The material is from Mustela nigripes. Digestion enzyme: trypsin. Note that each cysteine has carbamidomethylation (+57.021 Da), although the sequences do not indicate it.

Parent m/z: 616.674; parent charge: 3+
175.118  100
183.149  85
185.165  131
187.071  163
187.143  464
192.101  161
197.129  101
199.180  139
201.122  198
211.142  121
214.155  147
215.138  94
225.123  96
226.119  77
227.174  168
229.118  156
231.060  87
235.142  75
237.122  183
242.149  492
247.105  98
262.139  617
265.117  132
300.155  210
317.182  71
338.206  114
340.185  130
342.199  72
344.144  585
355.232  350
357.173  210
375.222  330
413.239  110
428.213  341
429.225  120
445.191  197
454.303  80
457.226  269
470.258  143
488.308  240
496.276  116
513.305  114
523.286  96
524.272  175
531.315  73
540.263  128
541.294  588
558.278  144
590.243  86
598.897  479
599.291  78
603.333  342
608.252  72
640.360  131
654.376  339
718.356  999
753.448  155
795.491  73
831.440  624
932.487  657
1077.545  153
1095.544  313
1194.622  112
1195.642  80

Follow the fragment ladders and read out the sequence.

The precursor at m/z 616.674 with charge 3+ has a neutral mass of 1847.000 Da.

y ions in order from the C-terminus, measured from water plus a proton (19.018):
y2 262.139: +243.121 = possibly D + K, or R + S (order not shown)
y3 375.222: +113.083 = L/I
y4 488.308: +113.086 = L/I
y5 603.333: +115.025 = D
y6 718.356: +115.023 = D
y7 831.440: +113.084 = L/I
y8 932.487: +101.047 = T
y9 1095.544: +163.057 = Y
y10 1194.622: +99.078 = V
Step from the final y ion to the whole peptide (MH+): 653.39 = a stretch of undetermined residues

b ladder as read from the N-terminus, with a proton (1.007) as the base:
b(n) 187.071: +186.064 = possibly W, or A + D, or E + G (order not shown)
b(n) 300.155: +113.084 = L/I
b(n) 428.213: +128.058 = Q
b(n) 541.294: +113.081 = L/I
b(n) 654.376: +113.082 = L/I
b(n) 753.448: +99.072 = V

Combined: <gap 186.064>LQLLVYTLDDLL<gap 243.121>. These steps give only the mass of each gap. Each L may be isoleucine.

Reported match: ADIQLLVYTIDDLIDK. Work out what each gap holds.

AD weighs 186.064, for the gap of 186.064.
DK weighs 243.122, for the gap of 243.121.
Its calculated mass is 1846.993 Da, and the precursor gives 1847.000.

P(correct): 0.99
Fragment ions: 718.356 (y6), 932.487 (y8), 831.440 (y7), 262.139 (y2), 541.294 (b5), 344.144 (int. IDD), 242.149 (int. IQ), 187.143 (int. TI-CO), 355.232 (int. IQL), 603.333 (y5), 428.213 (b4), 654.376 (b6), 375.222 (y3), 1095.544 (y9), 457.226 (int. IDDL), 488.308 (y4), 300.155 (b3), 357.173 (int. DIQ), 201.122 (int. DI-CO), 445.191 (int. TIDD), 237.122 (int. YT-CO), 524.272 (b5-NH3), 227.174 (int. LL), 187.071 (b2), 229.118 (int. DI), 753.448 (b7), 1077.545 (y9-H2O), 214.155 (int. IQ-CO), 470.258 (int. DIQL), 199.180 (int. LL-CO), 265.117 (int. YT), 513.305 (a5), 1194.622 (y10), 197.129 (int. TI-H2O), 247.105 (int. YT-H2O), 523.286 (b5-H2O), 215.138 (int. TI), 231.060 (int. DD), 454.303 (int. QLLV), 342.199 (int. DLI)